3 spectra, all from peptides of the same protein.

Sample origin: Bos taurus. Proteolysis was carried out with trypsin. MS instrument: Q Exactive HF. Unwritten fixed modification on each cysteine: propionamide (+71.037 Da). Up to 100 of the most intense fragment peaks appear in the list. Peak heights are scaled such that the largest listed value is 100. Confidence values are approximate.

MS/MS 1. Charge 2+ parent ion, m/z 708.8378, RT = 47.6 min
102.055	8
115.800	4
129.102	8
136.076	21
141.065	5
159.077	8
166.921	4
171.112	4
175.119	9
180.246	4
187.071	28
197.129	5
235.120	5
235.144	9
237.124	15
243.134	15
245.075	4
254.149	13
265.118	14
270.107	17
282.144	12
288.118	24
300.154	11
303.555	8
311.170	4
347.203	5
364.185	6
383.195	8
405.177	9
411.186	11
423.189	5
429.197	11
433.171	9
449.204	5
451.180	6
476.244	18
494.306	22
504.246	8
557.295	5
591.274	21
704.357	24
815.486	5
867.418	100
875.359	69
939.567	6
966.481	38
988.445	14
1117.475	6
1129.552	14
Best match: GETYVYIDEATR (confident, 99%)
Fragment annotation: 102.055: imm. E, 136.076: imm. Y, 159.077: a2, 175.119: y1, 187.071: b2, 237.124: int. TY-CO, 245.075: int. DE, 265.118: int. TY, 270.107: b3-H2O, 288.118: b3, 347.203: y3, 364.185: int. TYV, 423.189: a4, 433.171: b4-H2O, 451.180: b4, 476.244: y4, 591.274: y5, 704.357: y6, 867.418: y7, 966.481: y8, 1129.552: y9
Probably co-isolated: EGLELPEDEEEK (2+), giving 300.154: b3, 429.197: b4, 875.359: y7, 988.445: y8

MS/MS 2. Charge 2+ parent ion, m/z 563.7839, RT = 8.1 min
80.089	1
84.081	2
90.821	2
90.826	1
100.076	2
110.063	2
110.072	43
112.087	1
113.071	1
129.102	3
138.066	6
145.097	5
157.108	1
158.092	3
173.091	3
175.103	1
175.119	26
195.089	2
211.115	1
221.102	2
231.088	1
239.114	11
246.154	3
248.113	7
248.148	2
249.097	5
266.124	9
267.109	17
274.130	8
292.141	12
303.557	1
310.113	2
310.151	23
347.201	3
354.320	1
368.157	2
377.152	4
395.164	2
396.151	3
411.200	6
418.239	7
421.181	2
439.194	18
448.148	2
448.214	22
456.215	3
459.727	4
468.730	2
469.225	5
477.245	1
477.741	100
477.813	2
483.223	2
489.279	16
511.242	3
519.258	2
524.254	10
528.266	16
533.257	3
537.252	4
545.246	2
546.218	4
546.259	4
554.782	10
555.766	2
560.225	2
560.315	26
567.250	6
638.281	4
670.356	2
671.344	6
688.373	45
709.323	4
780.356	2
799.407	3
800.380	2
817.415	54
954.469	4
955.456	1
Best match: ATHEQAAATAR (confident, 99%)
Fragment annotation: 110.072: imm. H, 112.087: imm. R-NH3, 145.097: a2, 157.108: y1-H2O, 158.092: y1-NH3, 173.091: b2, 175.119: y1, 221.102: int. TH-H2O, 239.114: int. TH, 246.154: y2, 249.097: int. HE-H2O, 267.109: int. HE, 292.141: b3-H2O, 310.151: b3, 347.201: y3, 368.157: int. THE, 395.164: int. HEQ, 411.200: a4, 418.239: y4, 421.181: b4-H2O, 439.194: b4, 468.730: y9-H2O^2, 469.225: y9-NH3^2, 477.741: y9^2, 489.279: y5, 519.258: y10-H2O^2, 528.266: y10^2, 554.782: prec-H2O^2, 560.315: y6, 567.250: b5, 638.281: b6, 670.356: y7-H2O, 671.344: y7-NH3, 688.373: y7, 709.323: b7, 780.356: b8, 799.407: y8-H2O, 800.380: y8-NH3, 817.415: y8, 954.469: y9

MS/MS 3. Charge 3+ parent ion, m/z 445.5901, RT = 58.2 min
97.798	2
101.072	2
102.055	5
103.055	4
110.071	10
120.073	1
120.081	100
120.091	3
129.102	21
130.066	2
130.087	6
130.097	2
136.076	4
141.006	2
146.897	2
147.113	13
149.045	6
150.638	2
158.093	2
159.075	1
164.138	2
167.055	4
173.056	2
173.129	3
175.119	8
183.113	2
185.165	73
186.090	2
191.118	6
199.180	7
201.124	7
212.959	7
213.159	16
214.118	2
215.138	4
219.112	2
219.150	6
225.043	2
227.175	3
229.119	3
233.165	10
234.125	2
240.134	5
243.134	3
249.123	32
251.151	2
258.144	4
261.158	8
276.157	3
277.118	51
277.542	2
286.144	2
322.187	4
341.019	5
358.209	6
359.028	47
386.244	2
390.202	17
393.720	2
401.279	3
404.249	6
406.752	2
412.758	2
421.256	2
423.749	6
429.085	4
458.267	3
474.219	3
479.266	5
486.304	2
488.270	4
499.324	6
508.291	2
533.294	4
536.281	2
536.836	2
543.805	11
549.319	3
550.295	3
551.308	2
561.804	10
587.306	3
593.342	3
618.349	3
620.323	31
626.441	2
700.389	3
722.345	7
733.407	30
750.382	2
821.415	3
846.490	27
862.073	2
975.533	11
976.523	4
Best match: VIFEIISEKEK (confident, 99%)
Fragment annotation: 102.055: imm. E, 120.081: imm. F, 129.102: y1-H2O, 130.066: y2-NH3^2, 130.087: y1-NH3, 147.113: y1, 173.129: int. IS-CO, 183.113: int. IS-H2O, 185.165: a2, 199.180: int. II-CO, 201.124: int. IS, 213.159: b2, 215.138: int. EI-CO, 227.175: int. II, 233.165: int. IF-CO, 243.134: int. EI, 249.123: int. FE-CO, 258.144: y2-H2O, 261.158: int. IF, 276.157: y2, 277.118: int. FE, 390.202: int. IFE, 404.249: y3, 423.749: y7^2, 474.219: int. SEKE, 479.266: y8-H2O^2, 488.270: y8^2, 533.294: y4, 561.804: y9^2, 618.349: y10^2, 620.323: y5, 733.407: y6, 846.490: y7, 975.533: y8

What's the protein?
Epiplakin 1 (EPPK1, A0A3Q1LMV9).